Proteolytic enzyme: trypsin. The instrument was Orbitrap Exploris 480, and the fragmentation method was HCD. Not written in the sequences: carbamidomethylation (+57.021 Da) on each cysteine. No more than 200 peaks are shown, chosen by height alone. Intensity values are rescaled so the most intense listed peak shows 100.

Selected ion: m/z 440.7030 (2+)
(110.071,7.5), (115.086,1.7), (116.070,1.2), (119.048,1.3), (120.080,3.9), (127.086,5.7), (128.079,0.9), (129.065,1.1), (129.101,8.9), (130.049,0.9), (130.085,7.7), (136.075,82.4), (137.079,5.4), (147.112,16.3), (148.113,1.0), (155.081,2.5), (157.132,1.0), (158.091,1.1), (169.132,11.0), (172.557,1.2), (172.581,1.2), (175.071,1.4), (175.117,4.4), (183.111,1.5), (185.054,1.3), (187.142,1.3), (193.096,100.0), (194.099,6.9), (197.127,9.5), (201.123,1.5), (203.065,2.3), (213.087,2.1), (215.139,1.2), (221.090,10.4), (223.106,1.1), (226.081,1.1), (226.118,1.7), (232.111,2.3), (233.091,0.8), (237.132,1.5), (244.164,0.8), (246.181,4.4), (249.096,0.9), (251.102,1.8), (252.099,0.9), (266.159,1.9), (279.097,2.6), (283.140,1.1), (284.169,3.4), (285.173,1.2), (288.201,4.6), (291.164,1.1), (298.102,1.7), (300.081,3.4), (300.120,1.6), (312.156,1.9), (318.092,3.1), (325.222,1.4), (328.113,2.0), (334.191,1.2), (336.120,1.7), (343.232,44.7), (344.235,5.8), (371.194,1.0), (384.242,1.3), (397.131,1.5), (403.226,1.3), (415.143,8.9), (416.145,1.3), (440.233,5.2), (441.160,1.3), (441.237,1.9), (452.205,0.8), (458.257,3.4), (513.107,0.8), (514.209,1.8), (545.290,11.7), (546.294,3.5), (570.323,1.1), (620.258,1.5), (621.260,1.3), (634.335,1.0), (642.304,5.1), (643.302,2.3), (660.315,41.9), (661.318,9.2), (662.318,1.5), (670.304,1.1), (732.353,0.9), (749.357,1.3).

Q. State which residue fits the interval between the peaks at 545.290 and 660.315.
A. The step is 115.025; aspartate (D) has residue mass 115.027 and matches it.

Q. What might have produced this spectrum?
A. GYDSDPVK (prob. 0.99)

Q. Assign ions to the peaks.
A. 129.101 = y1-H2O, 130.085 = y1-NH3, 136.075 = imm(Y), 137.079 = imm(Y) iso1, 147.112 = y1, 148.113 = y1 iso1, 169.132 = internal PV-CO, 175.071 = internal DS-CO, 185.054 = internal DS-H2O, 193.096 = a2, 194.099 = a2 iso1, 197.127 = internal PV, 203.065 = internal DS, 213.087 = internal DP, 221.090 = b2, 246.181 = y2, 251.102 = internal YD-CO, 279.097 = internal YD, 300.081 = internal DSD-H2O, 300.120 = internal SDP, 312.156 = internal DPV, 318.092 = internal DSD, 325.222 = y3-H2O, 336.120 = b3, 343.232 = y3, 344.235 = y3 iso1, 415.143 = internal DSDP, 416.145 = internal DSDP iso1, 458.257 = y4, 545.290 = y5, 546.294 = y5 iso1, 642.304 = y6-H2O, 643.302 = y6-H2O iso1, 660.315 = y6, 661.318 = y6 iso1, 662.318 = y6 iso2

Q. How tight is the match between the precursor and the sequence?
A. Compared with the calculated m/z (440.7060), the error amounts to -6.8 ppm.

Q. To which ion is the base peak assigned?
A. m/z 193.096: a2, the first 2 residues (GY), charge 1+, minus CO.

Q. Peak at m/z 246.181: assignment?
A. The peak at m/z 246.181 is y2: the last 2 residues (VK), charge 1+.